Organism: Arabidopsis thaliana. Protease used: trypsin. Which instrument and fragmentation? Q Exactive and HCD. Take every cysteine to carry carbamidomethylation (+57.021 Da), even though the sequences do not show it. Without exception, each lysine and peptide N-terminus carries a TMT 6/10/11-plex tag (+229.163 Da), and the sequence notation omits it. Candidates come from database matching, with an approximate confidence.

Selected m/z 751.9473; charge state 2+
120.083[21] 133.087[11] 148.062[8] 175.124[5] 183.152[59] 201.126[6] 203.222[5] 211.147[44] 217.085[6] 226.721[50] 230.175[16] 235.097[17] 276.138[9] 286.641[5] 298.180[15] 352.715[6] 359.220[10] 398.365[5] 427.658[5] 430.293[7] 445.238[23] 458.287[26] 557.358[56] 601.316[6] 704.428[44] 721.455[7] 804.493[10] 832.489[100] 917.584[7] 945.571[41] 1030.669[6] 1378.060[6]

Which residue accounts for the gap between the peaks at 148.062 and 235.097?
It works out to 87.035, which fits serine (S) (residue mass 87.032).

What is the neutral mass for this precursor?
With 1.00728 as the proton mass, (m/z − 1.00728) × 2 = 1501.880 Da.

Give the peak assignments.
148.062 [y1 +E], 235.097 [y2 +S], 445.238 [y4 +PL], 359.220 [b1 +E], 458.287 [b2 +V], 557.358 [b3 +V], 704.428 [b4 +F], 832.489 [b5 +Q], 945.571 [b6 +L], 217.085 [y2-H2O], 430.293 [a2], 804.493 [a5], 917.584 [a6], 183.152 [int(LP-CO)], 201.126 [int(LS)], 211.147 [int(LP)], 276.138 [int(FQ)], 298.180 [int(PLS)], 120.083 [Imm-F], 230.175 [intact tag]

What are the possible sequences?
EVVFQLLPLSE (confident)